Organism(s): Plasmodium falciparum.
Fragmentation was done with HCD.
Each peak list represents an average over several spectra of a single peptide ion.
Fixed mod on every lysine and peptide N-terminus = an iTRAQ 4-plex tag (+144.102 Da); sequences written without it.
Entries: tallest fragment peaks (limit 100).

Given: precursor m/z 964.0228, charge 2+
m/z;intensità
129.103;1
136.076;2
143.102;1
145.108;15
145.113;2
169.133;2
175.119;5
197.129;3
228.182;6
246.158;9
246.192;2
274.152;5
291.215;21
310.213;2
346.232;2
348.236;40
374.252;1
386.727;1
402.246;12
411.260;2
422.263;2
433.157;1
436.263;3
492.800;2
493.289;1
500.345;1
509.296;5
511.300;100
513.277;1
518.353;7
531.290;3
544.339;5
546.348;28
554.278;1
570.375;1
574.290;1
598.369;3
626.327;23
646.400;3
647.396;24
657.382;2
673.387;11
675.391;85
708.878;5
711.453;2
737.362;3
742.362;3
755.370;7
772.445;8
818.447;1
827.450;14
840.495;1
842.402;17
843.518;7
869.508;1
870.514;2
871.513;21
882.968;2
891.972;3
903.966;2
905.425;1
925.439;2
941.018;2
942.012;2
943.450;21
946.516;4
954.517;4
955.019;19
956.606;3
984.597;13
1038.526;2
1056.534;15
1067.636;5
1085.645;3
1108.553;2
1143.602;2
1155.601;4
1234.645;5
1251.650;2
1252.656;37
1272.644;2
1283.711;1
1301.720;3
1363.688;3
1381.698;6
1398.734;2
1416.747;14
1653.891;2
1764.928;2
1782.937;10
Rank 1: EKEPVLTSEDYGK, 99%
PTMs: only the fixed ones
Molecular formula: C77[13C]9H139N18[15N]3O28
Theoretical neutral mass: 1926.0311 Da
Backbone bonds with an ion: 12 of 12
Order not shown by the fragments: none
Peak labels:
136.076  imm Y
145.108  intact tag
169.133  int PV-28
197.129  int PV
246.158  a1
274.152  b1
291.215  y1
310.213  int PVL
348.236  y2
374.252  int KE-28
402.246  int KE
411.260  int PVLT
433.157  int TSED
492.800  b6^2+
493.289  y3-18
511.300  y3
518.353  a2
546.348  b2
598.369  int KEPV
626.327  y4
647.396  a3
657.382  b3-18
675.391  b3
708.878  b10^2+
737.362  y5-18
755.370  y5
772.445  b4
818.447  y12-18^2+
827.450  y12^2+
842.402  y6
843.518  a5
871.513  b5
925.439  y7-18
943.450  y7
955.019  prec-18^2+
956.606  a6
984.597  b6
1038.526  y8-18
1056.534  y8
1067.636  b7-18
1085.645  b7
1155.601  y9
1234.645  y10-18
1252.656  y10
1283.711  b9-18
1301.720  b9
1363.688  y11-18
1381.698  y11
1398.734  b10-18
1416.747  b10
1653.891  y12